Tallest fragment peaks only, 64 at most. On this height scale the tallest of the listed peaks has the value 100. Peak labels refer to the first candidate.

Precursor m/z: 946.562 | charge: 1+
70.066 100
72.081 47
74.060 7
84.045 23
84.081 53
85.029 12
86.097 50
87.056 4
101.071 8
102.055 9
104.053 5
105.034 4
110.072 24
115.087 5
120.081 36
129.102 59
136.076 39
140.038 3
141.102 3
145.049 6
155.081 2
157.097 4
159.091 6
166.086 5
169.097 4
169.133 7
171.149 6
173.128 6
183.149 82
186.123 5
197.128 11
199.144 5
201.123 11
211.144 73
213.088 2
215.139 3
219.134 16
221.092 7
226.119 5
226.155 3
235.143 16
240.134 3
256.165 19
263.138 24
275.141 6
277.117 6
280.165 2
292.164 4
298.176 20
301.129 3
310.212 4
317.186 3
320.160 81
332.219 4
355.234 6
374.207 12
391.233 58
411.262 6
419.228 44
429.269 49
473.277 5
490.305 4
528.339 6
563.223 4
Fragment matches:
ion	m/z
y2 +SL	219.134
y3 +I	332.219
y4 +P	429.269
y5 +V	528.339
b2 +VY	263.138
b3 +G	320.160
b4 +V	419.228
y2-H2O	201.123
y4-H2O	411.262
a2	235.143
a3	292.164
a4	391.233
int(GV-CO)	129.102
int(GV)	157.097
int(VP-CO)	169.133
int(VV-CO)	171.149
int(PI-CO)	183.149
int(VP)	197.128
int(VV)	199.144
int(PI)	211.144
int(YG)	221.092
int(GVV)	256.165
int(PIS-H2O)	280.165
int(PIS)	298.176
int(VPI)	310.212
immonium P	70.066
immonium V	72.081
immonium L/I	86.097
immonium Y	136.076
Putative IDs:
  VYGVVPISL 99%
Chemical formula: C46H75N9O12; Monoisotopic mass: 945.5535 Da

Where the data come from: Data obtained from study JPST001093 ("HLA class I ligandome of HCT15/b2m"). organism=Homo sapiens. Take into account that no protease digestion was applied to these peptides. Data acquired on Q Exactive.